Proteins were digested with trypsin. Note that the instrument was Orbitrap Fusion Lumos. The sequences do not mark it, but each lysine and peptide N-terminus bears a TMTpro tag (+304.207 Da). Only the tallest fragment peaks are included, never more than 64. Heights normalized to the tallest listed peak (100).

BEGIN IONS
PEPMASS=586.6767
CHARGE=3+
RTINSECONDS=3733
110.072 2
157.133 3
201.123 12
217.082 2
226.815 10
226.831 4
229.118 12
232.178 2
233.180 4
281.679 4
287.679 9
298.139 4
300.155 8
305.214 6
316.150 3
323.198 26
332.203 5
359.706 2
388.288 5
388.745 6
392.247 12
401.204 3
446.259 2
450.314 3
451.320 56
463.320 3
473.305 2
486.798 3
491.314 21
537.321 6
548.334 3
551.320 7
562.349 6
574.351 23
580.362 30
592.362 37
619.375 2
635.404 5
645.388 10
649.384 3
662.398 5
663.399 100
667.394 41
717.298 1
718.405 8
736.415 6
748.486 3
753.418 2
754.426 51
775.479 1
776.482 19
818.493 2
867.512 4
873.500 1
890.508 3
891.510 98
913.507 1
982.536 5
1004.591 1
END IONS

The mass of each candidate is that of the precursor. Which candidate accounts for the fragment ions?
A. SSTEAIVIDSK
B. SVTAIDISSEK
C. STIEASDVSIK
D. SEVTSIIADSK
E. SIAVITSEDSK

The answer is B, SVTAIDISSEK. b and y ion matches: 2 for A, 13 for B, 2 for C, 3 for D and 2 for E.

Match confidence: very high
Peak assignments: int(VT) at 201.123; int(SE) at 217.082; int(ID) at 229.118; y(2)-H2O²⁺ at 281.679; int(DIS-H2O) at 298.139; int(AID) at 300.155; intact tag at 305.214; int(DIS) at 316.150; b(1) at 392.247; int(TAID) at 401.204; y(1) at 451.320; a(2) at 463.320; b(2)-H2O at 473.305; b(2) at 491.314; y(2)-H2O at 562.349; b(3)-H2O at 574.351; y(2) at 580.362; b(3) at 592.362; a(4) at 635.404; b(4)-H2O at 645.388; y(3)-H2O at 649.384; b(4) at 663.399; y(3) at 667.394; y(4)-H2O at 736.415; a(5) at 748.486; y(4) at 754.426; b(5) at 776.482; y(5) at 867.512; b(6)-H2O at 873.500; b(6) at 891.510; y(6) at 982.536; b(7) at 1004.591